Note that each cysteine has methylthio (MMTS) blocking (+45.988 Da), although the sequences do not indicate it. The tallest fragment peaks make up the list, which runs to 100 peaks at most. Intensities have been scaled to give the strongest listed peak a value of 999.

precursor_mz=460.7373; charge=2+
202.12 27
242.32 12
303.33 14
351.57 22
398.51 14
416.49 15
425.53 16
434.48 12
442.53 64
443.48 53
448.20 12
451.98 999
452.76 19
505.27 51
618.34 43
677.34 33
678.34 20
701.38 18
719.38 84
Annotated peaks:
mz,ion
202.12,b2
451.98,precursor-18(2+)
505.27,y4
618.34,y5
701.38,y6-18
719.38,y6
Matches:
* SNTLTQEK (confidence 90%)
Chemical formula: C37H65N11O16
Theoretical neutral mass: 919.4611 Da
Backbone bonds with an ion: 3 of 7
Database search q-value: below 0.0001
Protein match: Myosin heavy chain, non-muscle (BEMITA_LOCUS4363, A0A9P0CAJ2)
Residues: 937-944

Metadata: The sample was sourced from Bemisia tabaci. Experimental condition: material: whole adult insects; medium: cotton seedlings. Protease: trypsin. MS used: LTQ Orbitrap Velos. MS2 resolution: low (0.5 m/z tolerance).